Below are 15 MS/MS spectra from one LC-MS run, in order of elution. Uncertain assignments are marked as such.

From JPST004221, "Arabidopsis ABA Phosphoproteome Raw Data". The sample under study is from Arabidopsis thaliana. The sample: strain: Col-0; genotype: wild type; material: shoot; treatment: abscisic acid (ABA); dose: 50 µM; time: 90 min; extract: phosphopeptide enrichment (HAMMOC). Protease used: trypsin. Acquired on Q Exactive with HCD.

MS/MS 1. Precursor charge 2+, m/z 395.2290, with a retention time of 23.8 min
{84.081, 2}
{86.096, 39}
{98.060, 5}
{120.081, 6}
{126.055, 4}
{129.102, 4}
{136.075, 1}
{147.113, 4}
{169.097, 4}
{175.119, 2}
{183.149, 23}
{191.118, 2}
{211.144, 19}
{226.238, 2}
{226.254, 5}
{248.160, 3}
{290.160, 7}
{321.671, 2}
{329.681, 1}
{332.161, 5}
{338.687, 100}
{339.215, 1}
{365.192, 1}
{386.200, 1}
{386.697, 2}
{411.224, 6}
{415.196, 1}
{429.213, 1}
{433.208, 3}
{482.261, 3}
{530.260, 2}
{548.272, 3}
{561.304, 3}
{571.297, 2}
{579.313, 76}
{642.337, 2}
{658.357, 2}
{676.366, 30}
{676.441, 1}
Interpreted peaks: y1 +K at 147.113, y2 +T at 248.160, y3 +Y at 411.224, y4 +A at 482.261, y5 +P at 579.313, y5++ at 290.160, y6 +P at 676.366, y6++ at 338.687, b2 +IP at 211.144, y1-H2O at 129.102, y5-H2O at 561.304, y6-H2O at 658.357, y6-H2O++ at 329.681, a2 at 183.149, int(PA) at 169.097, int(PAY) at 332.161, int(PPAY) at 429.213, int(PAYT) at 433.208, int(PPAYT) at 530.260, K-NH3 immonium at 84.081, L/I immonium at 86.096, Y immonium at 136.075
Candidate peptides: {"IPPAYTK": "fairly confident, 95%"}
Mods: none | Formula: C38H60N8O10 | Residues the ladder does not order: none

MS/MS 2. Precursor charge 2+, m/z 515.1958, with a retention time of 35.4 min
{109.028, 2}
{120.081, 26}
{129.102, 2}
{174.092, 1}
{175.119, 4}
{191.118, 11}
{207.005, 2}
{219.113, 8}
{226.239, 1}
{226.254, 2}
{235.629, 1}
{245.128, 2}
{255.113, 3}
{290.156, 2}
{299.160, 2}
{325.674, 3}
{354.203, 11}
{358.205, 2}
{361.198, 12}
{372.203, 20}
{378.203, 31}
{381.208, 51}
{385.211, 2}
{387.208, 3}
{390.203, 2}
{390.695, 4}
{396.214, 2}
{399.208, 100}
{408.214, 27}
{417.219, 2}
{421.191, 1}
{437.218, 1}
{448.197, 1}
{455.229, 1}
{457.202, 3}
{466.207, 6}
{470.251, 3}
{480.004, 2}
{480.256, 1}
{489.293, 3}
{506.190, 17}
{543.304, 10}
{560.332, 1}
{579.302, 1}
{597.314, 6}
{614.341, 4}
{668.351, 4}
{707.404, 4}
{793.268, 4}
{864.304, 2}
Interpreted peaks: -
Candidate peptides: no reliable match

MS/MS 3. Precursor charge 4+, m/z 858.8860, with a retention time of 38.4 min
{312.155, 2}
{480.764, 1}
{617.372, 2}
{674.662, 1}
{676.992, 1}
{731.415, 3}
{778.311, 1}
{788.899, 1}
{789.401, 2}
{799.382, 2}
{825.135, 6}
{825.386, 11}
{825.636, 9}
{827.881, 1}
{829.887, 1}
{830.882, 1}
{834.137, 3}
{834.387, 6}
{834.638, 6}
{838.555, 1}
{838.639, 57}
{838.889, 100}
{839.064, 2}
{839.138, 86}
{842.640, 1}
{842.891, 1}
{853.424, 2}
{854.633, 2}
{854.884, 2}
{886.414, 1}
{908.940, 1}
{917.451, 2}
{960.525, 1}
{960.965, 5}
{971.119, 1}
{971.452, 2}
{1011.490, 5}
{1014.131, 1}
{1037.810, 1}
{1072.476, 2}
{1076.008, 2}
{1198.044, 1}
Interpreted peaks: -
Candidate peptides: unassigned

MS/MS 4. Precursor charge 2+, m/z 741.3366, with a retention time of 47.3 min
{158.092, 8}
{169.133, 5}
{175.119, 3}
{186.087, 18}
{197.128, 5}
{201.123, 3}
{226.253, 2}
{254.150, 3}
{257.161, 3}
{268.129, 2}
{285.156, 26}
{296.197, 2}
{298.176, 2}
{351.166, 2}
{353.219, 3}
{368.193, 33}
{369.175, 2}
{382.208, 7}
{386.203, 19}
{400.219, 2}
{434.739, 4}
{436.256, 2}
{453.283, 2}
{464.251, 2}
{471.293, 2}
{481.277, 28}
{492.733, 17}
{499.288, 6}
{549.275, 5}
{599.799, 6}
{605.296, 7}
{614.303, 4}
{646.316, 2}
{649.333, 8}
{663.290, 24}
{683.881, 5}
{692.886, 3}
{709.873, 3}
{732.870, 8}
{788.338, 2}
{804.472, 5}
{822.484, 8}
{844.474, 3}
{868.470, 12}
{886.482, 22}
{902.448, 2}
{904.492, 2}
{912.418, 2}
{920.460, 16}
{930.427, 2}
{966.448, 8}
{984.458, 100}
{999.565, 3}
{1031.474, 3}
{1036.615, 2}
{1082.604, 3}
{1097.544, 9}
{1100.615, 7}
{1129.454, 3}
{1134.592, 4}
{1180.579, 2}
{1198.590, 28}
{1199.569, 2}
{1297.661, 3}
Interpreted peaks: -
Candidate peptides: no peptide assigned

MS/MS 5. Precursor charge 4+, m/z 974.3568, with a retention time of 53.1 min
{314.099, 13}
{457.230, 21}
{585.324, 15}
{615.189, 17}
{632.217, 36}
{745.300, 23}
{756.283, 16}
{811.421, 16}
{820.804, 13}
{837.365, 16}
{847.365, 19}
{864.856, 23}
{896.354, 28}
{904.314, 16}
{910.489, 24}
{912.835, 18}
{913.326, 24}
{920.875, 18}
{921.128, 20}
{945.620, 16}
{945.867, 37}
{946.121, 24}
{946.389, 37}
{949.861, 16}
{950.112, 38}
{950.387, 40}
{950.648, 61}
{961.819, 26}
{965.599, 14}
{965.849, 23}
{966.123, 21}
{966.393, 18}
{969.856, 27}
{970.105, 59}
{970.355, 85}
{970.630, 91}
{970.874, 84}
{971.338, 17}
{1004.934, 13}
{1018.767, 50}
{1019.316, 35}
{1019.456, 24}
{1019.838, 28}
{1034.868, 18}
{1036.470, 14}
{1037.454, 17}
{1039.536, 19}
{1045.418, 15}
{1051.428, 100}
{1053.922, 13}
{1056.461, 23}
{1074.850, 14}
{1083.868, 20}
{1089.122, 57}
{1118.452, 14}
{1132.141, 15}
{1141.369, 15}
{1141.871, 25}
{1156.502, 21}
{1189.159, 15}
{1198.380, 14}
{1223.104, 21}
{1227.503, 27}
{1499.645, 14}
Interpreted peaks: -
Candidate peptides: not identified

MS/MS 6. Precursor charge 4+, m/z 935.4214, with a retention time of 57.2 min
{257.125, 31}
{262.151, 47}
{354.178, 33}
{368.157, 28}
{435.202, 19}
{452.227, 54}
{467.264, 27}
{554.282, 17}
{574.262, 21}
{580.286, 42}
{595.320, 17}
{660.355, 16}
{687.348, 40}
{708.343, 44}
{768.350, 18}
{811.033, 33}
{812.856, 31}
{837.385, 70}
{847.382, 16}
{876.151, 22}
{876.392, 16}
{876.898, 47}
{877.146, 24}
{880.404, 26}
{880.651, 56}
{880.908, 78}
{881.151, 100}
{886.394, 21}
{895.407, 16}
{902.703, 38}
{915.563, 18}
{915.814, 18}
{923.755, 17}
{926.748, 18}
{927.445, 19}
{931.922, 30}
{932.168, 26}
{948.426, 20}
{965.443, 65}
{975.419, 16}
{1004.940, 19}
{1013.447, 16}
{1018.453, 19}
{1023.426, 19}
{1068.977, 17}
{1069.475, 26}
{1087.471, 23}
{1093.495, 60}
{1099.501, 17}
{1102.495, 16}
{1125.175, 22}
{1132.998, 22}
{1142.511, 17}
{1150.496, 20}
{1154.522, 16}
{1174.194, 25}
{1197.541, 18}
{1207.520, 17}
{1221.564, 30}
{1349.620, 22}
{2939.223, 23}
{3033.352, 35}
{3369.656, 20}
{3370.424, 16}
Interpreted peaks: -
Candidate peptides: unidentified

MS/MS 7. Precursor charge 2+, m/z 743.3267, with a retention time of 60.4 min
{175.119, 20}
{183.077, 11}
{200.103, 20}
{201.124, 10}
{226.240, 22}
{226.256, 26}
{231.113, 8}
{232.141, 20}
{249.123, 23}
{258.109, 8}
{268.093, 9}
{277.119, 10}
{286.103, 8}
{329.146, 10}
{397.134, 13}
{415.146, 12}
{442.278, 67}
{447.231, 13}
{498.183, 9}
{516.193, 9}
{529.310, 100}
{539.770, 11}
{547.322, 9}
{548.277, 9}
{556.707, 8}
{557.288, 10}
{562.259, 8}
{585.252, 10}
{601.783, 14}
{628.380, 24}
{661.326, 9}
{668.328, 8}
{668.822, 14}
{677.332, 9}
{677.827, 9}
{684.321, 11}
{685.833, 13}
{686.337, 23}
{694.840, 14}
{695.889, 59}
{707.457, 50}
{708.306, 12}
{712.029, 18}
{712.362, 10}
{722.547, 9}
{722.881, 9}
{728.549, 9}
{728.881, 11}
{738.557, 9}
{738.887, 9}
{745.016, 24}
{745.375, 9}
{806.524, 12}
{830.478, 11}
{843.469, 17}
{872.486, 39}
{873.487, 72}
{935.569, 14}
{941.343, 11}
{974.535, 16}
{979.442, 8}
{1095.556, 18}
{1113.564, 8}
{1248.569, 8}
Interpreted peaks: -
Candidate peptides: unassigned

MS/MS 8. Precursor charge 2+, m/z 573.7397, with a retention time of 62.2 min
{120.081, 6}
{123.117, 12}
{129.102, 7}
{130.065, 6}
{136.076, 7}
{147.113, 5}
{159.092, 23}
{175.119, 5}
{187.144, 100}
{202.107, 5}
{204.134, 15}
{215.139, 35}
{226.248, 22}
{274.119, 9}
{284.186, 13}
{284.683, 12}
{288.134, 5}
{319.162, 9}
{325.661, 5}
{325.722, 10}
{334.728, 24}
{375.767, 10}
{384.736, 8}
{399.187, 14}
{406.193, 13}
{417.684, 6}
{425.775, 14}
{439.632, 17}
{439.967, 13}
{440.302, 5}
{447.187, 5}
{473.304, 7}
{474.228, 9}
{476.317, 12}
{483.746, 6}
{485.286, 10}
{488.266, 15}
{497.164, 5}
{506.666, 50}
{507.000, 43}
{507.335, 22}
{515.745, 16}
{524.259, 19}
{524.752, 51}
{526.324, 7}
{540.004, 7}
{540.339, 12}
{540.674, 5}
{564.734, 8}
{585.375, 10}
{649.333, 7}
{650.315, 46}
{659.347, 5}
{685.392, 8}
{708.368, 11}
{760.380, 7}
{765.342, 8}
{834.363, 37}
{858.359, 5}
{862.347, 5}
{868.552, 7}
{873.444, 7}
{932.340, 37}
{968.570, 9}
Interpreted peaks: -
Candidate peptides: not identified

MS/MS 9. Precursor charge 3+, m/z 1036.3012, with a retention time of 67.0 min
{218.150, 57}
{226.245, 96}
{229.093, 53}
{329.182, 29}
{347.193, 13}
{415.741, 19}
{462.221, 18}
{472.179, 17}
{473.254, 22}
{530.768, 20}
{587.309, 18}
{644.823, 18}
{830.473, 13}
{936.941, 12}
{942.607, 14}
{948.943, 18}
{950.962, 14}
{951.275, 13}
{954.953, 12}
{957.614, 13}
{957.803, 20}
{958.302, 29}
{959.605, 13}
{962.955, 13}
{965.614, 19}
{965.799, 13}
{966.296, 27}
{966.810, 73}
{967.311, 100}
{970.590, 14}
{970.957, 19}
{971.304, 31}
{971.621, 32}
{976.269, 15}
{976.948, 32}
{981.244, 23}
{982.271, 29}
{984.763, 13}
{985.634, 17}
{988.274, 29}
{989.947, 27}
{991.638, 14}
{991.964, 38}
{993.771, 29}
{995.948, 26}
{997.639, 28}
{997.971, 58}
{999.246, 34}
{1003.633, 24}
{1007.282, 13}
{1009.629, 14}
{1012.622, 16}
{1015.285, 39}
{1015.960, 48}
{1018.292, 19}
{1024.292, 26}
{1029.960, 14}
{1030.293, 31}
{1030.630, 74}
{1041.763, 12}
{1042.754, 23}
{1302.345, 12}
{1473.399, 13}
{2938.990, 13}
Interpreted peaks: -
Candidate peptides: unidentified

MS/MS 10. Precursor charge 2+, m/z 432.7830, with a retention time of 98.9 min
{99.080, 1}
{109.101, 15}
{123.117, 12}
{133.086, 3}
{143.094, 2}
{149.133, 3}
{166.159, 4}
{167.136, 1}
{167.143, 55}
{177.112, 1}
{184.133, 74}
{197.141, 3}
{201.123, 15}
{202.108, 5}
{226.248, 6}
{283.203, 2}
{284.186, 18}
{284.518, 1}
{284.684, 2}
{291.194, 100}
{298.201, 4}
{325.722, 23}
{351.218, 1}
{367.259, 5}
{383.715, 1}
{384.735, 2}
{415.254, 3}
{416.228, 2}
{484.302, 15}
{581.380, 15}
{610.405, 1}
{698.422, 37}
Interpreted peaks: -
Candidate peptides: unidentified

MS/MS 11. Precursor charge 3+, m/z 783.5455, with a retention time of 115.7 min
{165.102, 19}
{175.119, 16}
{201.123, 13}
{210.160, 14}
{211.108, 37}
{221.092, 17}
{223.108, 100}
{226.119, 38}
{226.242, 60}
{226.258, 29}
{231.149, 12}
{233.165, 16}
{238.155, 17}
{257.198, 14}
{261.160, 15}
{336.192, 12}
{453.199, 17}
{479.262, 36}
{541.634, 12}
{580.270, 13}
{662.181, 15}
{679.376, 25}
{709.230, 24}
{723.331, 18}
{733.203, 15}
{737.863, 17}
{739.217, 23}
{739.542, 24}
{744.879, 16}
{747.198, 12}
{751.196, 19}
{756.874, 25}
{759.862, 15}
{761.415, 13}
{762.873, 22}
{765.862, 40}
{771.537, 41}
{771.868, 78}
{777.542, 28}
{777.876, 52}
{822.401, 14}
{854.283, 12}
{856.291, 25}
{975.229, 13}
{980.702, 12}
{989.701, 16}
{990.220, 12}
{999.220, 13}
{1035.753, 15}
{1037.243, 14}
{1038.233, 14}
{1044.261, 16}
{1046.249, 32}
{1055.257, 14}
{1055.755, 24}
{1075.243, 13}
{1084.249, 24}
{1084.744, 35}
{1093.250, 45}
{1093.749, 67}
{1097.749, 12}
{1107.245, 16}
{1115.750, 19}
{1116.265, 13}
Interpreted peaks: -
Candidate peptides: no reliable match

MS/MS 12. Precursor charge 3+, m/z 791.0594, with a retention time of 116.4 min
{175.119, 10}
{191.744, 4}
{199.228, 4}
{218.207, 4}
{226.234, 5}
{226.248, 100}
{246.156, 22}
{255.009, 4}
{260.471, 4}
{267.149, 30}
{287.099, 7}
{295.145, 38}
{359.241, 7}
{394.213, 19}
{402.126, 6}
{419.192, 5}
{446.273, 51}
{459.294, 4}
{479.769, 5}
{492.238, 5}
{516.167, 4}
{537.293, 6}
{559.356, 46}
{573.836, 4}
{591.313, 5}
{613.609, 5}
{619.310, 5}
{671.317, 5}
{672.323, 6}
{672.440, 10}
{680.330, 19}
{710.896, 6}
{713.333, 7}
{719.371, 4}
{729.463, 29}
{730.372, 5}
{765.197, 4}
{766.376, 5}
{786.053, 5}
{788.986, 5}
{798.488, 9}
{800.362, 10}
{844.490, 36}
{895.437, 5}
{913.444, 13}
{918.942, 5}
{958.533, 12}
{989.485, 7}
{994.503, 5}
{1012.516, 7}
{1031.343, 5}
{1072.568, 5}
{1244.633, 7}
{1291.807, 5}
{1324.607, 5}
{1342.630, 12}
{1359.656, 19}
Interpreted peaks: -
Candidate peptides: unassigned

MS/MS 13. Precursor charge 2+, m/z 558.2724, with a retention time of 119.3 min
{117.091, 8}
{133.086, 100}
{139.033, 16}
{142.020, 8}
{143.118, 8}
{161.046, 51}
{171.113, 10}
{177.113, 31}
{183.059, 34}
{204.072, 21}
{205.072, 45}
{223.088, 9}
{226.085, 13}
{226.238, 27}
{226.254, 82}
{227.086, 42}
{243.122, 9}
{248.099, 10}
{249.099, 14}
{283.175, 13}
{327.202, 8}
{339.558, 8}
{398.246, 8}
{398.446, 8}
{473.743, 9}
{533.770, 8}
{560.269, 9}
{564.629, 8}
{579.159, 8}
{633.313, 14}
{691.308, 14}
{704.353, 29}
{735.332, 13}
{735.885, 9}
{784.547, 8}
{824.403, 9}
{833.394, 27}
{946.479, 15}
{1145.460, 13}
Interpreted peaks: -
Candidate peptides: none found

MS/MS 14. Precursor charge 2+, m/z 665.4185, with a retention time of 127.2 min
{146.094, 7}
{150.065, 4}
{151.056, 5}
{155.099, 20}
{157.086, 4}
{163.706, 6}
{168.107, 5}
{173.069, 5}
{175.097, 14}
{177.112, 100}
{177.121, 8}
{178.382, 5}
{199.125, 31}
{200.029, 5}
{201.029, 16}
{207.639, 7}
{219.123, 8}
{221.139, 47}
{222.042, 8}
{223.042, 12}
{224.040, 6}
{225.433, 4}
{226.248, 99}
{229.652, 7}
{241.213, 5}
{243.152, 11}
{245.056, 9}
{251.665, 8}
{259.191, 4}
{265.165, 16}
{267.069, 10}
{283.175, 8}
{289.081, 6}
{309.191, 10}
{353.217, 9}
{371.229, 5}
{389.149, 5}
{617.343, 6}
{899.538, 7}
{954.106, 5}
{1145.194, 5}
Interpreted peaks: -
Candidate peptides: unidentified

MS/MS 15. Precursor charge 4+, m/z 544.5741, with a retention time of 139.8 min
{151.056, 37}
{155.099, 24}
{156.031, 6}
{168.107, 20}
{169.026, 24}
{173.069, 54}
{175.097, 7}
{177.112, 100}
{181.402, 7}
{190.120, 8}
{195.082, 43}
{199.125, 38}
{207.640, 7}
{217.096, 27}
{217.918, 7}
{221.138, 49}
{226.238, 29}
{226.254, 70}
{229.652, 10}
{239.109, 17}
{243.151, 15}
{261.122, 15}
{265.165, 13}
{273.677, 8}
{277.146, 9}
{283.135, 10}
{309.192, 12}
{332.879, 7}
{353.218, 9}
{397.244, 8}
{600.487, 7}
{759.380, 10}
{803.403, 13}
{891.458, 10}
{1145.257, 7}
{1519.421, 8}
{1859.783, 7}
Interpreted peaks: -
Candidate peptides: no confident match